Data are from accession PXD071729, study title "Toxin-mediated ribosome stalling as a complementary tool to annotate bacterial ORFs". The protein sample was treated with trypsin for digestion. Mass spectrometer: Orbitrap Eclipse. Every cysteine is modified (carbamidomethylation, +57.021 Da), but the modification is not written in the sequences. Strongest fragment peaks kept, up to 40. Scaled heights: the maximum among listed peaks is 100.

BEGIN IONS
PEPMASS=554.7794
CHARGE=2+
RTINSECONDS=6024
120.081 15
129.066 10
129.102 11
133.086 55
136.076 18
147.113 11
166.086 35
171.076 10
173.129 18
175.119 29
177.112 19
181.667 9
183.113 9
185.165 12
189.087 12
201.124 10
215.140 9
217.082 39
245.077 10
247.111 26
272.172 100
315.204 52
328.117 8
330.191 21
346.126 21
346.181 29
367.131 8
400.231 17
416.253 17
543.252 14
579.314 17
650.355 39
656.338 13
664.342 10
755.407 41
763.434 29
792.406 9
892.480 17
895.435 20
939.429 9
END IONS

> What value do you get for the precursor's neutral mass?
Taking the proton mass 1.00728 off the m/z and then multiplying by 2 gives 1107.544 Da.

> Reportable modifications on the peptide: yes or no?
No, none to report.

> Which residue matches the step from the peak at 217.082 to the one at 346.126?
Subtraction gives 129.044, which matches the residue mass of glutamate (E) (129.043).

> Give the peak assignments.
129.102: y1-H2O; 136.076: imm Y; 147.113: y1; 189.087: a2; 201.124: y2-NH3; 217.082: b2; 315.204: y3; 328.117: b3-H2O; 346.126: b3; 416.253: y4; 579.314: y5; 650.355: y6; 763.434: y7; 892.480: y8

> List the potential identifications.
TDELAYTPAK (very strong)

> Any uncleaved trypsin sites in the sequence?
No missed sites.